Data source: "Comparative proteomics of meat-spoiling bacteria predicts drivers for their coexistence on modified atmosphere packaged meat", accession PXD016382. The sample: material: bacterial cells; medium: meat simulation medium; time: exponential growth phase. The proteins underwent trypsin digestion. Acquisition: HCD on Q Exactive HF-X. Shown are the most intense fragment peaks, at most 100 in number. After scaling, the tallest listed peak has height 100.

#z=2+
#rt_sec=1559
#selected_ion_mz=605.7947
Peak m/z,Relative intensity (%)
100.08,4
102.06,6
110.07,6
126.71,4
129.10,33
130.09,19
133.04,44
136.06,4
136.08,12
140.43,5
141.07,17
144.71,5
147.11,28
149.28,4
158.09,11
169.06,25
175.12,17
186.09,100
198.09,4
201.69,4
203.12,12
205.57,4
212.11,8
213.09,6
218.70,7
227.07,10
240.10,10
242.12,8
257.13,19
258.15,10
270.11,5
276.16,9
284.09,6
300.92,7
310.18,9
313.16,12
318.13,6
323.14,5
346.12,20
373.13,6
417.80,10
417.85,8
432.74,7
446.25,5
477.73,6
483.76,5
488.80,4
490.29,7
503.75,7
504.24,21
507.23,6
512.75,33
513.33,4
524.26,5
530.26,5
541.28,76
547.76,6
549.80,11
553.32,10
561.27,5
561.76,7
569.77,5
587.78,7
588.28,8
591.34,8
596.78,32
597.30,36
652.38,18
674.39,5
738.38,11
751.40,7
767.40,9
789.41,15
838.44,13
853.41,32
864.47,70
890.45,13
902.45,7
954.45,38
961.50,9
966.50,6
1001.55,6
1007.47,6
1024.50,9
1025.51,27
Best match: ANATDM(+15.99)TTIEK
Posterior probability: 0.99
Lower-ranked matches: none in contention
Chemical formula: C48H83N13O21S; Bonds covered: 8 of 10; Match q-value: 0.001; Protein: GMP synthase [glutamine-hydrolyzing] (guaA, A0AAW9K3B7); Location: 2-12; Measured neutral mass: 1209.575 Da; Residues the ladder does not order: A1-N2, T8-I9
Matched peaks: 186.09 -> b2 | 954.45 -> y8 | 129.10 -> y1-H2O | 596.78 -> prec-H2O^2 | 853.41 -> y7 | 147.11 -> y1 | 1025.51 -> y9 | 169.06 -> b2-NH3 | 504.24 -> y9-H2O^2 | 130.09 -> y1-NH3 | 257.13 -> b3 | 789.41 -> y7-CH4SO | 890.45 -> y8-CH4SO | 738.38 -> y6 | 158.09 -> a2 | 240.10 -> b3-NH3 | 258.15 -> y2-H2O | 276.16 -> y2 | 961.50 -> y9-CH4SO | 591.34 -> y5 | 490.29 -> y4 | 561.76 -> y10-NH3^2 | 102.06 -> imm. E | 477.73 -> y8^2 | 674.39 -> y6-CH4SO | 561.27 -> y10-H2O^2